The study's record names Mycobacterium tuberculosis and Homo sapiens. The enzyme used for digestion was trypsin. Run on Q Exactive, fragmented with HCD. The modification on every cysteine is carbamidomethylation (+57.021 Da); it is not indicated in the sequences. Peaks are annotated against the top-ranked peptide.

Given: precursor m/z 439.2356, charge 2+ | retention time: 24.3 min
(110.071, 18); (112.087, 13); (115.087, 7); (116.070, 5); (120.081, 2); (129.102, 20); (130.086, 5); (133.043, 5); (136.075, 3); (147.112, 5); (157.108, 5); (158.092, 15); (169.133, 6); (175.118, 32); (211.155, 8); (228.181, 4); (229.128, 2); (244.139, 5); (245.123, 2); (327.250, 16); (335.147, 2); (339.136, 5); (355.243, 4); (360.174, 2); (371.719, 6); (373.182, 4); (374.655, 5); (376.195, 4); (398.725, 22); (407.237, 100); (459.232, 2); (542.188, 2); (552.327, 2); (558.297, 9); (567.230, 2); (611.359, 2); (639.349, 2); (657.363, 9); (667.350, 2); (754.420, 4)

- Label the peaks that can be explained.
  407.237 [prec-CH4SO^2+]; 175.118 [y1]; 327.250 [a3]; 158.092 [y1-NH3]; 112.087 [R-NH3 immonium]; 558.297 [y5-CH4SO]; 157.108 [y1-H2O]; 244.139 [y2-H2O]; 355.243 [b3]; 376.195 [y3]; 228.181 [a2]; 245.123 [y2-NH3]; 552.327 [b5-CH4SO]; 459.232 [y4-CH4SO]

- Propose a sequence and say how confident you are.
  {"RVVM(ox)NSR": "fairly confident"}

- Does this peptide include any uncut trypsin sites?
  Missed after R1; count 1.

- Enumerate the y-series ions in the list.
  y1 and y3.

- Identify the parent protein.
  Galectin-10 (CLC, Q05315, Homo sapiens), residues 61 to 67; the same sequence is also encoded elsewhere (other genes: 1).